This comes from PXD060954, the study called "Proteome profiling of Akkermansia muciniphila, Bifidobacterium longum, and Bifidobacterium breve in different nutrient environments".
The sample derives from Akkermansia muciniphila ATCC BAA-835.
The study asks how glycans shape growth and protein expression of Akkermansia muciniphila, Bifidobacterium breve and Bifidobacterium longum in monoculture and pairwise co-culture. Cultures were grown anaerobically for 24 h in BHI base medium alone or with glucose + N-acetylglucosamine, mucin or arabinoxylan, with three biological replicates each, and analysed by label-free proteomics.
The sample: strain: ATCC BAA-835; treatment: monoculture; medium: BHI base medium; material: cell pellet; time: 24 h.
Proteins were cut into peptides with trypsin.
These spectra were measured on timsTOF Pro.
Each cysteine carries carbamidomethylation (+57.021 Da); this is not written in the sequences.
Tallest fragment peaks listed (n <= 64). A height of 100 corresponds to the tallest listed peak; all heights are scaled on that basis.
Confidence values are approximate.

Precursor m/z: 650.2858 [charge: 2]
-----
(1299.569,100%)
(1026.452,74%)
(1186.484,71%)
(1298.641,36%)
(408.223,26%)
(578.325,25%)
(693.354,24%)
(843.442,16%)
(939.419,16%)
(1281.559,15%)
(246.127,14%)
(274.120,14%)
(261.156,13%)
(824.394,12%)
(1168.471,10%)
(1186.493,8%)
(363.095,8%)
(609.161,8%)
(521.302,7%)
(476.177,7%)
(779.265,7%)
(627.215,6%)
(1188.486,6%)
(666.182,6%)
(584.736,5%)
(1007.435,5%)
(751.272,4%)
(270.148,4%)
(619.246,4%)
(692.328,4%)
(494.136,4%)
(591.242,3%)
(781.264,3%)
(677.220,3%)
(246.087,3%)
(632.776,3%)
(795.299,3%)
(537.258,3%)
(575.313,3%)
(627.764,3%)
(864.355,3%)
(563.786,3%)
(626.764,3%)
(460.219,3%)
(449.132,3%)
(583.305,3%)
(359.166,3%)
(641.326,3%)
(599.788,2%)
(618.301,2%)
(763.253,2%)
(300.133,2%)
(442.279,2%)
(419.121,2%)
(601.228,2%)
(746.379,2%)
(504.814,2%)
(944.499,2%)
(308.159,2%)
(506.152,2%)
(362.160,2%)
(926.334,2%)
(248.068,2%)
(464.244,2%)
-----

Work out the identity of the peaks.
m/z 246.127: a_2
m/z 248.068: int(CS)
m/z 261.156: y_3
m/z 274.120: b_2
m/z 363.095: int(CSD)
m/z 408.223: y_4
m/z 419.121: int(DMDG)
m/z 449.132: int(SDMD)
m/z 476.177: b_4
m/z 494.136: int(CSDM)
m/z 521.302: y_5
m/z 578.325: y_6
m/z 584.736: y_11-H2O²⁺
m/z 693.354: y_7
m/z 751.272: a_7
m/z 779.265: b_7
m/z 824.394: y_8
m/z 939.419: y_9
m/z 1026.452: y_10
m/z 1168.471: y_11-H2O
m/z 1186.484: y_11
m/z 1299.569: precursor

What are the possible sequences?
ICSDMDGIFGGK
Assignment confidence: very high